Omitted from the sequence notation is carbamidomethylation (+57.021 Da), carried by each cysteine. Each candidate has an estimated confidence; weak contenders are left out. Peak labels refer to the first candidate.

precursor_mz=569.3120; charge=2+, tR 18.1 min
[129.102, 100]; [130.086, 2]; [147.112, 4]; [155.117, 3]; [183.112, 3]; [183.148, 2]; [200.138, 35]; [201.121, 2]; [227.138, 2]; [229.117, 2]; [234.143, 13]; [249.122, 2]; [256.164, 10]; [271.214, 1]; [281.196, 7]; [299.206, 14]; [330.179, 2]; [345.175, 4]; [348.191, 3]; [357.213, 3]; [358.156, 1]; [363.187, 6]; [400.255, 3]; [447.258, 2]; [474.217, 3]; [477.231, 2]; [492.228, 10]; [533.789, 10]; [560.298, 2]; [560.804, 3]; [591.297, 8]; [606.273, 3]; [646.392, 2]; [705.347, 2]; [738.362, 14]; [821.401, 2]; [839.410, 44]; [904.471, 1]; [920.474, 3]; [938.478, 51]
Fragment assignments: [(147.112, "y(1)"), (234.143, "y(2)"), (363.187, "y(3)"), (492.228, "y(4)"), (591.297, "y(5)"), (738.362, "y(6)"), (839.410, "y(7)"), (938.478, "y(8)"), (533.789, "y(9)++"), (200.138, "b(2)"), (299.206, "b(3)"), (400.255, "b(4)"), (646.392, "b(6)"), (904.471, "b(8)"), (129.102, "y(1)-H2O"), (130.086, "y(1)-NH3"), (345.175, "y(3)-H2O"), (474.217, "y(4)-H2O"), (821.401, "y(7)-H2O"), (920.474, "y(8)-H2O"), (183.112, "b(2)-NH3"), (281.196, "b(3)-H2O"), (271.214, "a(3)"), (560.298, "parent-H2O++"), (201.121, "int(VT)"), (229.117, "int(VE)"), (249.122, "int(TF)"), (330.179, "int(VTF-H2O)"), (348.191, "int(VTF)"), (358.156, "int(VEE)"), (447.258, "int(VTFV)"), (477.231, "int(TFVE)"), (560.804, "parent-H2O++ 13C")]
Suggested sequence: AKVTFVEESK - almost certain
PTMs: none; Elemental formula: C51H84N12O17; Matched intensity: 94%; Bonds covered: 9 of 9

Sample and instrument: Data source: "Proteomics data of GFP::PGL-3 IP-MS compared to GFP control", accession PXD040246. organism=Caenorhabditis elegans. Experimental condition: material: embryos; treatment: heat stress (26 °C); extract: GFP-Trap immunoprecipitation. Digested with trypsin. Tandem mass spectra were obtained on Orbitrap Exploris 480 by means of HCD fragmentation.